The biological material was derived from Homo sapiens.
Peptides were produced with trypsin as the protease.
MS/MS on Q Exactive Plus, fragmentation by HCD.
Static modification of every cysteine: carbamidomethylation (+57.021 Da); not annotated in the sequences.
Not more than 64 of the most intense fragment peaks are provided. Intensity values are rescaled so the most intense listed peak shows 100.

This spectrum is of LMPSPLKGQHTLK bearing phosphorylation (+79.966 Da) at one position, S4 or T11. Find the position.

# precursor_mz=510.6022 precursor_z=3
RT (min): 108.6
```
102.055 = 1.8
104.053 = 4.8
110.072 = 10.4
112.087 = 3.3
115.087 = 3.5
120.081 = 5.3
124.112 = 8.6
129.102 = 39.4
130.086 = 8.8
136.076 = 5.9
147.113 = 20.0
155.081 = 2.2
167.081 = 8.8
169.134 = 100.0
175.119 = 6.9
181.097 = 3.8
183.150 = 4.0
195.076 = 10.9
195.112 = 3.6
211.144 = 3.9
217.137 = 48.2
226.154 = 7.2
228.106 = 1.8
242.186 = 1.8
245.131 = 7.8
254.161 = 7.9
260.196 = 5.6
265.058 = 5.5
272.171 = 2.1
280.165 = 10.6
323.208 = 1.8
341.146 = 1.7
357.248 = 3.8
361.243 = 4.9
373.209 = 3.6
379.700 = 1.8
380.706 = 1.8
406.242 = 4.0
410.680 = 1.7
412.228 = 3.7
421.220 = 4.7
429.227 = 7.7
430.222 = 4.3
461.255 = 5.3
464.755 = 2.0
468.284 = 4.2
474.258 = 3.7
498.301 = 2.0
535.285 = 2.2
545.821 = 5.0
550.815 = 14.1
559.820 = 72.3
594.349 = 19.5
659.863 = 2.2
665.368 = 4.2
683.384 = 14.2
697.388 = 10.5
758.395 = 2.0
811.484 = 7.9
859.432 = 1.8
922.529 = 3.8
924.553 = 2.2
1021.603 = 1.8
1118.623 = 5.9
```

The modified residue is S4: LMPS[+79.9663]PLKGQHTLK. Checked against y3 at 361.243, y6 at 683.384 and y7 at 811.484: S4 fits, no fit for T11.

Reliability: 0.99
Matched peaks:
104.05,immonium M
110.07,immonium H
129.10,y1-18
130.09,y1-17
147.11,y1
217.14,a2
242.19,y2-18
245.13,b2
260.20,y2
361.24,y3
406.24,y7(2+)
429.23,y11(3+)
498.30,y4
545.82,y10-98(2+)
594.35,y11-98(2+)
659.86,y12-98(2+)
665.37,y6-18
683.38,y6
811.48,y7
924.55,y8
1021.60,y9